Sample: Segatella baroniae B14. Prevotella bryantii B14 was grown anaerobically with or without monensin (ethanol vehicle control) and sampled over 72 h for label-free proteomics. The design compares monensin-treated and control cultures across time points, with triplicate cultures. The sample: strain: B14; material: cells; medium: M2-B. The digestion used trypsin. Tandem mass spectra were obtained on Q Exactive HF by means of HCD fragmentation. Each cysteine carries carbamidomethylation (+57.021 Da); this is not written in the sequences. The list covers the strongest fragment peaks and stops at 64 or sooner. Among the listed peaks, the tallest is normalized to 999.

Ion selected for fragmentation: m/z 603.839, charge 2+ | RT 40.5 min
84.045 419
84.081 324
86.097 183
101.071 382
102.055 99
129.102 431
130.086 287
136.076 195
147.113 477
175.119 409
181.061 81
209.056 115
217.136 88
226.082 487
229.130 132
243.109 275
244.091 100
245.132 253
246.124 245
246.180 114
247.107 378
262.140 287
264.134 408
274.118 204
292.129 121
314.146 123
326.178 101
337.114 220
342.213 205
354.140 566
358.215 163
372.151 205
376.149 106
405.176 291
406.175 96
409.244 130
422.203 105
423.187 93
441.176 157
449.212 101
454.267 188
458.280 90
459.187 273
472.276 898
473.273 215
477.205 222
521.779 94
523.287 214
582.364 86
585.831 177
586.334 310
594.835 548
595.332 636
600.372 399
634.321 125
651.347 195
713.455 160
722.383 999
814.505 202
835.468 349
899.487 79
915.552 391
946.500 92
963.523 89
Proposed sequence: QYTTIKPLDK
Confidence: confident
Mods: none | Elemental formula: C55H91N13O17 | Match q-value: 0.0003 | Source protein: TonB-linked outer membrane receptor P92 (PBR_1253, D8DTK2) | Organism: Segatella baroniae | Precursor neutral mass: 1205.663 Da | Order taken from the database: Q1-Y2, P7-L8
Interpreted peaks: y1 +K at 147.11, y2 +D at 262.14, y4 +PL at 472.28, y5 +K at 600.37, y6 +I at 713.46, y7 +T at 814.51, y8 +T at 915.55, y8²⁺ at 458.28, b2 +QY at 292.13, b8²⁺ at 473.27, y1-H2O at 129.10, y1-NH3 at 130.09, y4-H2O at 454.27, y5-H2O at 582.36, b2-H2O at 274.12, b3-NH3 at 376.15, b9-H2O²⁺ at 521.78, a1 at 101.07, a2 at 264.13, precursor-H2O²⁺ at 594.84, precursor-NH3²⁺ at 595.33, imm. Q-NH3 at 84.05, imm. K-NH3 at 84.08, imm. L/I at 86.10, imm. Y at 136.08
Further peaks fit a co-eluting peptide: ENQIAQNYVK (2+, m/z 603.81): b2 at 244.09, y2 at 246.18, b3 at 372.15, y3 at 409.24, y4 at 523.29, y5 at 651.35, y6 at 722.38, y7 at 835.47, y8 at 963.52